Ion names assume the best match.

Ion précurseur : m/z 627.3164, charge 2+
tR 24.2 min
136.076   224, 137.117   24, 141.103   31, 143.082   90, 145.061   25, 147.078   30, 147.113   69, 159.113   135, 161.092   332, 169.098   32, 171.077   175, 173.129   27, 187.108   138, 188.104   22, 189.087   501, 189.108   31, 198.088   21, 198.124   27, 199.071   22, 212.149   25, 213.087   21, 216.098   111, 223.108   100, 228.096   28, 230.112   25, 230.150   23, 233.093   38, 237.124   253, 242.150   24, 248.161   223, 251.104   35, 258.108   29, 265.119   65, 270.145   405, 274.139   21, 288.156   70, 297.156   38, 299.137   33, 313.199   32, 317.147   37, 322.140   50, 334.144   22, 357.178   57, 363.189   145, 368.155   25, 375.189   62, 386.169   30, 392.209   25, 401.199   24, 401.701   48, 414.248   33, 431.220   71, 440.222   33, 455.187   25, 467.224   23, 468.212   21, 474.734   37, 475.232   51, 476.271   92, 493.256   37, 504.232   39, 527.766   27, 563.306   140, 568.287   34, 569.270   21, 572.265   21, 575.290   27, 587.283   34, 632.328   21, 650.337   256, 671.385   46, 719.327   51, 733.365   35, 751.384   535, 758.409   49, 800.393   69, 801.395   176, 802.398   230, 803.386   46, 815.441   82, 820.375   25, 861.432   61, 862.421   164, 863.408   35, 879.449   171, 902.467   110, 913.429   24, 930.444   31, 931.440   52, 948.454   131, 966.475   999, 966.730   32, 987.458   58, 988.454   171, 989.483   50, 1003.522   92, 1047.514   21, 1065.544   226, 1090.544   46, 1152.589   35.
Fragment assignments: 147.11 (y1); 159.11 (SV-CO internal); 161.09 (a2); 169.10 (SV-H2O internal); 171.08 (b2-H2O); 187.11 (SV internal); 188.10 (SQ-CO internal); 189.09 (b2); 198.09 (SQ-H2O internal); 216.10 (SQ internal); 230.11 (QT internal); 230.15 (y2-H2O); 248.16 (y2); 270.15 (b3-H2O); 274.14 (SVS internal); 288.16 (b3); 299.14 (SQT-H2O internal); 317.15 (SQT internal); 357.18 (b4-H2O); 363.19 (y3); 375.19 (b4); 431.22 (y8-H2O++); 440.22 (y8++); 474.73 (y9-H2O++); 475.23 (y9-NH3++); 476.27 (y4); 563.31 (y5); 632.33 (y6-H2O); 650.34 (y6); 751.38 (y7); 861.43 (y8-H2O); 862.42 (y8-NH3); 879.45 (y8); 966.48 (y9); 988.45 (b10-H2O); 1065.54 (y10)
Proposed peptides:
#1 TSVSQTSSLDTK	99%
Chemical formula: C50H88N14O23 | Calculated mass: 1252.6147 Da | Precursor mass error: +2.8 ppm | Matched intensity: 63% | Backbone bonds with an ion: 10 of 11 | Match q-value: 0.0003 | Observed mass: 1252.618 Da | Residues whose order the peaks leave open: T1-S2

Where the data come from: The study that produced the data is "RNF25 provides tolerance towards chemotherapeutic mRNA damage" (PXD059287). The biological source of the sample is Homo sapiens. Sample details: strain: HAP1; material: cells; dose: 5 µM; time: 4 hours; extract: diGly (ubiquitin remnant) peptide enrichment. The sample was digested using trypsin. MS/MS on Q Exactive Plus, fragmentation by HCD.